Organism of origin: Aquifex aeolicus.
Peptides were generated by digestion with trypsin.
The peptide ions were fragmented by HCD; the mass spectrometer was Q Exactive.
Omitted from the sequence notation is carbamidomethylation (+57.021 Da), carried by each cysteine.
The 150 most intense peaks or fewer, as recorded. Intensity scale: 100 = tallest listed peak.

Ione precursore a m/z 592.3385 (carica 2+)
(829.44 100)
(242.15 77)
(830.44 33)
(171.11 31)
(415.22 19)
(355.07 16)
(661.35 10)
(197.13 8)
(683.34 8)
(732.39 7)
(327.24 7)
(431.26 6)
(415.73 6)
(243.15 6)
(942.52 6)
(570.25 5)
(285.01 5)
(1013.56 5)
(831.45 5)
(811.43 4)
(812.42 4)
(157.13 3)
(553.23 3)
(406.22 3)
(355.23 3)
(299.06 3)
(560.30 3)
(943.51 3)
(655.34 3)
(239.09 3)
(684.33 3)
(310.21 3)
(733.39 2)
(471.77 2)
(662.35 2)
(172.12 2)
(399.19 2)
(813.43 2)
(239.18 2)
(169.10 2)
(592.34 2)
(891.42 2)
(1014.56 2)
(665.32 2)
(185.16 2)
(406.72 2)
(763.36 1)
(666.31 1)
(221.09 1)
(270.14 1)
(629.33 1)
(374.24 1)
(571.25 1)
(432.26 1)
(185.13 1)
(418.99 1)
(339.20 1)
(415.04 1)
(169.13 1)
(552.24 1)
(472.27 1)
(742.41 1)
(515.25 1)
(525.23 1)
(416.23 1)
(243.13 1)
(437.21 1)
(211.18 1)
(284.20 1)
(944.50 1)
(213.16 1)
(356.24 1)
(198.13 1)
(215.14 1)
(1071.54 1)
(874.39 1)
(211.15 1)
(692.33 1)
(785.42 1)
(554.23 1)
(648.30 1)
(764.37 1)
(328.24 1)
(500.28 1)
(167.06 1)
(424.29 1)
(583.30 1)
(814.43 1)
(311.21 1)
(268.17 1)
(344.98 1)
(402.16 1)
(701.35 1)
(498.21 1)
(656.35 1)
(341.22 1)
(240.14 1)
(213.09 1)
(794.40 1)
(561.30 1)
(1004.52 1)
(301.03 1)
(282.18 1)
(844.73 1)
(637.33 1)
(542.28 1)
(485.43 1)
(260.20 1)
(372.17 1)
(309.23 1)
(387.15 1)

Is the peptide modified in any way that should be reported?
No, nothing to report.

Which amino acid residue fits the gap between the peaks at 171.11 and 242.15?
That is a gap of 71.04, so it matches alanine (A) (residue mass 71.04).

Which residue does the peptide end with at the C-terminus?
K, that is, lysine.

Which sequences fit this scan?
1. GLALPATEGNIK (confidence 0.99)

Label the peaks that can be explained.
157.13 internal LA-CO; 169.10 internal PA; 171.11 b2; 172.12 b2 iso1; 185.13 internal LA; 211.15 internal LP; 242.15 b3; 243.15 b3 iso1; 260.20 y2; 270.14 internal PAT; 282.18 internal ALP; 327.24 a4; 328.24 a4 iso1; 355.23 b4; 356.24 b4 iso1; 374.24 y3; 399.19 internal PATE; 402.16 internal TEGN; 406.22 y8-H2O(2+); 406.72 y8-H2O(2+) iso1; 415.22 y8(2+); 415.73 y8(2+) iso1; 416.23 y8(2+) iso2; 431.26 y4; 432.26 y4 iso1; 471.77 y9(2+); 472.27 y9(2+) iso1; 560.30 y5; 561.30 y5 iso1; 570.25 internal PATEGN; 571.25 internal PATEGN iso1; 661.35 y6; 662.35 y6 iso1; 732.39 y7; 733.39 y7 iso1; 811.43 y8-H2O; 812.42 y8-NH3; 813.43 y8-NH3 iso1; 814.43 y8-NH3 iso2; 829.44 y8; 830.44 y8 iso1; 831.45 y8 iso2; 1013.56 y10; 1014.56 y10 iso1

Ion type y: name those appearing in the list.
y2, y3, y4, y5, y6, y7, y8, y9 and y10.

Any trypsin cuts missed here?
No, none.

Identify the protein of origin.
Large ribosomal subunit protein bL9 (rplI, O67830), residues 34 to 45.